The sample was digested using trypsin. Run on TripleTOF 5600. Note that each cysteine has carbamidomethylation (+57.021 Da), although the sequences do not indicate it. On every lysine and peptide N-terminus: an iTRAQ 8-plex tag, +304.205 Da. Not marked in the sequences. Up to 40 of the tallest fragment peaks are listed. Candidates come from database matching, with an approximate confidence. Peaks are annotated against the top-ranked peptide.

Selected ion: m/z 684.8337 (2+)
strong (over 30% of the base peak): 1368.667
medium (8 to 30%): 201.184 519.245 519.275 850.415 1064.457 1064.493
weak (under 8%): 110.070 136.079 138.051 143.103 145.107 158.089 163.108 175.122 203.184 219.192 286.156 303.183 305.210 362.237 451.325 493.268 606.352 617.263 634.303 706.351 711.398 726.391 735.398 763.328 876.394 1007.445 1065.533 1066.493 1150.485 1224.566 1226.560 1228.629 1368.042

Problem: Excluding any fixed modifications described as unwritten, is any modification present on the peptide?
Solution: No reportable modification.

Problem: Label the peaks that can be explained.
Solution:
ion	m/z
y1-NH3	158.089
y3-NH3	286.156
y3	303.183
tag ion	305.210
b1	362.237
b2	493.268
y5	519.245
b3	606.352
y6-NH3	617.263
b4	735.398
y7	763.328
b5	850.415
y8	876.394
y9	1007.445
b7	1066.493
precursor	1368.667

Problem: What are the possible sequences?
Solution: GMIEDSEGAR
Confidence: 99%
Runners-up: none

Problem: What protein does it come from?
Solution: arginine--tRNA ligase (Ahy_B07g087421, A0A444YC37), residues 348 to 357.

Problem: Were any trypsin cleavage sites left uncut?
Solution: Missed sites: 0.

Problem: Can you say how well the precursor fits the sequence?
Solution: -9.4 ppm, based on a calculated m/z of 684.8402.

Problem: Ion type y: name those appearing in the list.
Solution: y3, y5, y7, y8 and y9.